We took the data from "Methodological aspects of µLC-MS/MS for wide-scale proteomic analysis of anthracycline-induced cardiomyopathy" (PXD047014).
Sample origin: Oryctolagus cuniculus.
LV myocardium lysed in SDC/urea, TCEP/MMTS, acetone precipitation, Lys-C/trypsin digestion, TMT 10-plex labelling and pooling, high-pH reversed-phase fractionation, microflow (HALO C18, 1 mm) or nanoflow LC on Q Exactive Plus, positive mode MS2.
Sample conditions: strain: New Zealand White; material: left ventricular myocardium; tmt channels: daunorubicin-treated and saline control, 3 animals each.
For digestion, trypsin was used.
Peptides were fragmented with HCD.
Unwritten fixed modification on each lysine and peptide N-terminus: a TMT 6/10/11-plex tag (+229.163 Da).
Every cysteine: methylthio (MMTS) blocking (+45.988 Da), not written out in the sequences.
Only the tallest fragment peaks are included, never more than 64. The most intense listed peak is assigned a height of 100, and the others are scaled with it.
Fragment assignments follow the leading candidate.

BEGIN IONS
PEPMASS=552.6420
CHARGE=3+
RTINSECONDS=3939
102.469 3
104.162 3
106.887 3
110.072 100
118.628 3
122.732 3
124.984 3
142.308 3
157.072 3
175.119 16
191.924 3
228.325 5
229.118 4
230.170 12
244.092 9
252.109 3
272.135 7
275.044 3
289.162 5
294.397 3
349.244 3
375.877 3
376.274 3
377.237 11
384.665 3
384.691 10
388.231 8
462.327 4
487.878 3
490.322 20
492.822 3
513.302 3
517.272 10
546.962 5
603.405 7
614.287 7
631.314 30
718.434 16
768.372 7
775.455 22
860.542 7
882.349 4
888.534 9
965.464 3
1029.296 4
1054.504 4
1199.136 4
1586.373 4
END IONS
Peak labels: immonium H at 110.07, y1 at 175.12, internal-LD at 229.12, cleaved tag at 230.17, internal-NE at 244.09, internal-HN at 252.11, y2-17 at 272.14, y2 at 289.16, a1 at 349.24, b1 at 377.24, y6^2 at 384.69, y3 at 388.23, a2 at 462.33, b2 at 490.32, b7^2 at 513.30, y4 at 517.27, p-17^3 at 546.96, b3 at 603.41, y5-17 at 614.29, y5 at 631.31, b4 at 718.43, y6 at 768.37, b5 at 775.46, a6 at 860.54, b6 at 888.53
Proposed sequence: FLLDGLHNEVNR
Confidence: 99%
Monoisotopic mass: 1654.8994 Da | Precursor mass error: +2.9 ppm | Backbone bonds with an ion: 11 of 11 | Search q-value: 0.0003